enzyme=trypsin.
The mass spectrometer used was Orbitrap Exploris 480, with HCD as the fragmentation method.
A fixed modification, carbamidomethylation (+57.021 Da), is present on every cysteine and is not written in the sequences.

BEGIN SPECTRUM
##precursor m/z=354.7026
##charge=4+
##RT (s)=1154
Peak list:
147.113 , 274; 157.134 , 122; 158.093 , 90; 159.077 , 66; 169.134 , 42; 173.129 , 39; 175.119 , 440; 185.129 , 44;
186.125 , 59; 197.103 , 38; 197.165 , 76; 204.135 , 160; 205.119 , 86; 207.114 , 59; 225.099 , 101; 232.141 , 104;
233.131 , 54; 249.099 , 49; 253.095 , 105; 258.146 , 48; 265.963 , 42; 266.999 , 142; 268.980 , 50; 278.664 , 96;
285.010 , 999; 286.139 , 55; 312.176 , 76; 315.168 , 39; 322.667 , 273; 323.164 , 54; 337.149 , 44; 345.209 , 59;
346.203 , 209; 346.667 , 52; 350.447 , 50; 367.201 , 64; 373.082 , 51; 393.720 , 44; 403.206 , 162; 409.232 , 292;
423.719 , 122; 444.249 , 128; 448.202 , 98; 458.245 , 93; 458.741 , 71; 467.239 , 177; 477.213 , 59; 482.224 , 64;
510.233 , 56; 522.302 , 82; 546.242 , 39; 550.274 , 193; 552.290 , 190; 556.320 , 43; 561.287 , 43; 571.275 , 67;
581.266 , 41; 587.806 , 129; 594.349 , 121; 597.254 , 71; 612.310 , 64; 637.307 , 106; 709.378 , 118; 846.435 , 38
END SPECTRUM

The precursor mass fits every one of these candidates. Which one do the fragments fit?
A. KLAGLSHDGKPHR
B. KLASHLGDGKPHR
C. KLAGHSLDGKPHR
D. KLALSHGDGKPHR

Answer: A, KLAGLSHDGKPHR. b and y ions matched in the spectrum: 11 for A, 8 for B, 8 for C and 8 for D.

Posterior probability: 0.99
Fragment matches: 158.093 -> y1-NH3 | 175.119 -> y1 | 205.119 -> y3++ | 258.146 -> int. GLS | 312.176 -> y2 | 345.209 -> b7-H2O++ | 350.447 -> precursor-NH3++++ | 403.206 -> b8-NH3++ | 409.232 -> y3 | 423.719 -> y7++ | 467.239 -> y8++ | 552.290 -> y10++ | 587.806 -> y11++ | 594.349 -> y5 | 709.378 -> y6 | 846.435 -> y7